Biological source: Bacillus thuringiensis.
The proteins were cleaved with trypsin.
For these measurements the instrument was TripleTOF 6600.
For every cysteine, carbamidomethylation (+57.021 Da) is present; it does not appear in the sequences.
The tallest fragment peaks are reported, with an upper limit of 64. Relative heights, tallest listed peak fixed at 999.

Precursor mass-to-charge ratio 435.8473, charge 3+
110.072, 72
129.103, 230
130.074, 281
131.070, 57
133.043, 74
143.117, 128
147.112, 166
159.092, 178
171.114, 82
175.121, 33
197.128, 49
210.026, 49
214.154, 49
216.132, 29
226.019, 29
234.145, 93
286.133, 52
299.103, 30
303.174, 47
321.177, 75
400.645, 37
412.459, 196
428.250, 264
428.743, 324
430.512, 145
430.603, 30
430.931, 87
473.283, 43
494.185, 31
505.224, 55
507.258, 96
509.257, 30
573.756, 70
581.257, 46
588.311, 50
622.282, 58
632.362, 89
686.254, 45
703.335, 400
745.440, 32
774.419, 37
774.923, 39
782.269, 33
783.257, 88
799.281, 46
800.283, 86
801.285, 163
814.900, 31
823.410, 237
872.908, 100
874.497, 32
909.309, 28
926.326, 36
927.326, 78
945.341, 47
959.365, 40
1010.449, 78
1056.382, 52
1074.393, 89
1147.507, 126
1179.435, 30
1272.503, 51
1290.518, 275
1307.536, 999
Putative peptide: CHRDDDWSSK, 0.90
Modifications: only the fixed ones
Chemical formula: C52H76N18O20S
Theoretical neutral mass: 1304.5204 Da
Matched intensity: 17%
Backbone bonds with an ion: 5 of 9
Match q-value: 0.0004
From protein: Uncharacterized protein (D7J84_26205, A0A9W3VGB9)
Stretches of unproven order: C1-D5
Assignments: 110.07 H immonium | 129.10 y1-H2O | 133.04 a1 | 147.11 y1 | 159.09 W immonium | 216.13 y2-H2O | 234.15 y2 | 321.18 y3 | 507.26 y4 | 622.28 y5 | 799.28 b6